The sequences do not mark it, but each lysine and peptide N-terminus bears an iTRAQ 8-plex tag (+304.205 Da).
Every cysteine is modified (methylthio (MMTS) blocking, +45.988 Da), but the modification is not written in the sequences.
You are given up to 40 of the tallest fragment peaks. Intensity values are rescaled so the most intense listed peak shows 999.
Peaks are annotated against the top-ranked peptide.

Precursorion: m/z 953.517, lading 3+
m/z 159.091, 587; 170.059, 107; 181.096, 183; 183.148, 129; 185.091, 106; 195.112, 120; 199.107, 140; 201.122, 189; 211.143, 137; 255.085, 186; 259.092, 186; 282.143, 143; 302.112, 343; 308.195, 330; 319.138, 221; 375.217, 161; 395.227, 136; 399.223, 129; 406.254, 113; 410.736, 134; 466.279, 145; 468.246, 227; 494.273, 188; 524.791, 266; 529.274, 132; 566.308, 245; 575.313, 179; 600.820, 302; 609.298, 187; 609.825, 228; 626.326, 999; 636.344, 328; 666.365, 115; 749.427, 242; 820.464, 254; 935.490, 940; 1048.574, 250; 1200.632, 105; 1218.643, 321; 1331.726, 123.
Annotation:
319.14: y2
529.27: y4
626.33: y5
406.25: b1
636.34: b3
749.43: b4
820.46: b5
935.49: b6
1048.57: b7
302.11: y2-NH3
609.30: y5-NH3
1218.64: b9-H2O
1331.73: b10-H2O
181.10: int(PT-H2O)
183.15: int(LP-CO)
185.09: int(SP)
195.11: int(PP)
199.11: int(PT)
201.12: int(SL)
211.14: int(LP)
282.14: int(SPP)
308.20: int(PPL)
395.23: int(ISPP)
399.22: int(LIDG)
494.27: int(PPLW)
159.09: immonium W
Top candidate: TTELADLTSLIDGSLPTISPPLWN, probable
Chemical formula: C122[13C]7H208N29[15N]O42
Matched intensity: 73%
Backbone bonds with an ion: 9 of 23
Residues whose order the peaks leave open: T2-E3, T8-S19, P21-L22, W23-N24

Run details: Sampled organism(s): Trichinella pseudospiralis. Sample details: material: excretory-secretory products of muscle larvae; time: muscle larva stage; isolates mixed: USA, Australia, Russia (2 channels each). Digested with trypsin. Spectrometer: Q Exactive.